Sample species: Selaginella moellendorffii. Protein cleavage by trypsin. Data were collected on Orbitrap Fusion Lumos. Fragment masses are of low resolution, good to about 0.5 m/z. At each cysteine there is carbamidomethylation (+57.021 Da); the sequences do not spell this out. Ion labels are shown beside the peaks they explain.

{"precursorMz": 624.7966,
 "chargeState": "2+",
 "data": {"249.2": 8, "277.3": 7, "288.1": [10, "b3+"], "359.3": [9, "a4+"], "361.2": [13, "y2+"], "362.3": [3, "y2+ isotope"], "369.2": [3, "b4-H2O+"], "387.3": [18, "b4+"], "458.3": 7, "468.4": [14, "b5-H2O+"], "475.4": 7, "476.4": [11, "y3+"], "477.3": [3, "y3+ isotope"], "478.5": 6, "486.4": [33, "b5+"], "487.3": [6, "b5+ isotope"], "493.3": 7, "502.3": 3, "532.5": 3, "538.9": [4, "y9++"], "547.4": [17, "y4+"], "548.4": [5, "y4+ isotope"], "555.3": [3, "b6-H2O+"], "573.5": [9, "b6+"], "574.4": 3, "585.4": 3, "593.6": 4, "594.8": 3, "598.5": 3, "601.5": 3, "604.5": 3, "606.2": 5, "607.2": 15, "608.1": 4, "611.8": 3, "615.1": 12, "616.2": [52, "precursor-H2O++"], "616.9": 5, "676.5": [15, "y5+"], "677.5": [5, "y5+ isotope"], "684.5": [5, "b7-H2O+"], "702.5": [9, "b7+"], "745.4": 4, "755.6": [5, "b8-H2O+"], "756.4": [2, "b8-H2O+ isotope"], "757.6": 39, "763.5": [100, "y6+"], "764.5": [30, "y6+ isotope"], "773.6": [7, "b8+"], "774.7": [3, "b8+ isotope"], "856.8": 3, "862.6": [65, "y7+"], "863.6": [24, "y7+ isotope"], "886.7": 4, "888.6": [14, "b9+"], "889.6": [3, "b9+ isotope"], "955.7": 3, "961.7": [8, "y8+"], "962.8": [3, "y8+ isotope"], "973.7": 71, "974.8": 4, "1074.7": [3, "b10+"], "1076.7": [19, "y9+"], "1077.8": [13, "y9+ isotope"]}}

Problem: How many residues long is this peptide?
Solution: Its length is 11 residues.

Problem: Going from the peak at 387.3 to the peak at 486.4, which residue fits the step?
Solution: The residue mass of valine (V) is 99.1, which matches the gap of 99.1.

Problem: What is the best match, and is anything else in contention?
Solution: {"TADVVSEADWR": "99%"}

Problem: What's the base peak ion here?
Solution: The ion y6+ accounts for m/z 763.5: the last 6 residues (SEADWR), charge 1+.

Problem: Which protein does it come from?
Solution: Phytocyanin domain-containing protein (SELMODRAFT_422957, D8SK35), residues 64 to 74.

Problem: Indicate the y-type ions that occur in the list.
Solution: y2, y3, y4, y5, y6, y7, y8 and y9.

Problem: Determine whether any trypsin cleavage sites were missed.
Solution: It has none.